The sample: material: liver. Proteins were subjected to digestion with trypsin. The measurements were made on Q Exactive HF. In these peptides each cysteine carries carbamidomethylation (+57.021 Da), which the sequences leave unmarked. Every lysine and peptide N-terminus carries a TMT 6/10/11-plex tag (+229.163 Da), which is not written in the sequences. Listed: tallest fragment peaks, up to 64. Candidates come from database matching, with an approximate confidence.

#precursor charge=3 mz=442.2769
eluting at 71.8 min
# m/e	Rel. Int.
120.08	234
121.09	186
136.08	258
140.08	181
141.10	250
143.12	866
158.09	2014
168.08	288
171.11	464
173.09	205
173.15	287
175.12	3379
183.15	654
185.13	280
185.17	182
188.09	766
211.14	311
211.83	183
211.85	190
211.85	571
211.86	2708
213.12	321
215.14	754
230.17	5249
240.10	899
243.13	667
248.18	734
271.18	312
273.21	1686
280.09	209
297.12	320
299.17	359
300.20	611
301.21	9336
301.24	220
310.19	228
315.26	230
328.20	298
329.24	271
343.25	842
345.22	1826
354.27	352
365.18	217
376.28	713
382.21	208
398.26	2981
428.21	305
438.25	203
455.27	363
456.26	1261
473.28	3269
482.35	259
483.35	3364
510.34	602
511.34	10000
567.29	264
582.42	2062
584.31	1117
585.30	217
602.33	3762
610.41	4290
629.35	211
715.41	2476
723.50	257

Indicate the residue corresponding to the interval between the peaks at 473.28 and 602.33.
For a gap of 129.05, the match is glutamate (E), with residue mass 129.04.

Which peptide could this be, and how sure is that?
#1 APLVLEQGLR, probability 99%

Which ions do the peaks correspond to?
175.12 -> y1 | 345.22 -> y3 | 473.28 -> y4 | 602.33 -> y5 | 715.41 -> y6 | 301.21 -> b1 | 398.26 -> b2 | 511.34 -> b3 | 610.41 -> b4 | 723.50 -> b5 | 158.09 -> y1-17 | 271.18 -> y2-17 | 328.20 -> y3-17 | 455.27 -> y4-18 | 456.26 -> y4-17 | 584.31 -> y5-18 | 585.30 -> y5-17 | 273.21 -> a1 | 483.35 -> a3 | 582.42 -> a4 | 143.12 -> internal GL-28 | 171.11 -> internal GL | 183.15 -> internal PL-28 | 211.14 -> internal PL | 215.14 -> internal LE-28 | 243.13 -> internal LE | 299.17 -> internal QGL | 428.21 -> internal LEQG | 230.17 -> intact tag